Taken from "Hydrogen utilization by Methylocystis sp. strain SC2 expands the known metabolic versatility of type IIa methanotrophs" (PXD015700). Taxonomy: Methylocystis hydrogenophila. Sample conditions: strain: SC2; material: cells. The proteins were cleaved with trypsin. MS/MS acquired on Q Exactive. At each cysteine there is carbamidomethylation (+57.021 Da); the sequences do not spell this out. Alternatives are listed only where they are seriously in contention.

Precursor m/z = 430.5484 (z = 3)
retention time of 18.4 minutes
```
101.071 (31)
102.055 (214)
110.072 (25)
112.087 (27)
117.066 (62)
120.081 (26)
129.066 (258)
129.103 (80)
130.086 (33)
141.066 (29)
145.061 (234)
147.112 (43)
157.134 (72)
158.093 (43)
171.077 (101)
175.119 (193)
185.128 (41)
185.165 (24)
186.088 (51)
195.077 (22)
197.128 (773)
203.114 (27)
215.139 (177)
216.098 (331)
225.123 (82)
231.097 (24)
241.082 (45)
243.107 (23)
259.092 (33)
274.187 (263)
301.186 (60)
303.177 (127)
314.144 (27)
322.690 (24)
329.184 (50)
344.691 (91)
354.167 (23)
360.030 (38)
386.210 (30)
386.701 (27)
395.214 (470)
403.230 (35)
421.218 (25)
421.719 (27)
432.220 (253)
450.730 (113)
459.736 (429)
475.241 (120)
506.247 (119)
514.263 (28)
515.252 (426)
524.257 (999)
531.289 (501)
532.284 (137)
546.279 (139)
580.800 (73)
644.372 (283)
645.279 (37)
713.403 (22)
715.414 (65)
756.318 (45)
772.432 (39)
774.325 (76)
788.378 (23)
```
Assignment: EIEETREEVR
Confidence: uncertain, 60%
Lower-ranked matches: ELEETREEVR, outside chance, 35%
Measured neutral mass: 1288.623 Da
Peak annotations (best match):
```
101.071 (31) (unknown)
102.055 (214) (a1)
110.072 (25) (unknown)
112.087 (27) (R-NH3 immonium)
117.066 (62) (unknown)
120.081 (26) (unknown)
129.066 (258) (unknown)
129.103 (80) (unknown)
130.086 (33) (unknown)
141.066 (29) (unknown)
145.061 (234) (unknown)
147.112 (43) (unknown)
157.134 (72) (unknown)
158.093 (43) (y1-NH3)
171.077 (101) (unknown)
175.119 (193) (y1)
185.128 (41) (unknown)
185.165 (24) (unknown)
186.088 (51) (unknown)
195.077 (22) (unknown)
197.128 (773) (unknown)
203.114 (27) (unknown)
215.139 (177) (a2)
216.098 (331) (unknown)
225.123 (82) (b2-H2O)
231.097 (24) (internal ET)
241.082 (45) (internal EE-H2O)
243.107 (23) (unknown)
259.092 (33) (internal EE)
274.187 (263) (y2)
301.186 (60) (unknown)
303.177 (127) (unknown)
314.144 (27) (unknown)
322.690 (24) (unknown)
329.184 (50) (unknown)
344.691 (91) (y5++)
354.167 (23) (b3-H2O)
360.030 (38) (unknown)
386.210 (30) (unknown)
386.701 (27) (y6-NH3++)
395.214 (470) (y6++)
403.230 (35) (y3)
421.218 (25) (unknown)
421.719 (27) (unknown)
432.220 (253) (unknown)
450.730 (113) (y7-H2O++)
459.736 (429) (y7++)
475.241 (120) (unknown)
506.247 (119) (unknown)
514.263 (28) (y4-H2O)
515.252 (426) (unknown)
524.257 (999) (y8++)
531.289 (501) (unknown)
532.284 (137) (unknown)
546.279 (139) (unknown)
580.800 (73) (y9++)
644.372 (283) (unknown)
645.279 (37) (unknown)
713.403 (22) (unknown)
715.414 (65) (unknown)
756.318 (45) (unknown)
772.432 (39) (unknown)
774.325 (76) (unknown)
788.378 (23) (unknown)
```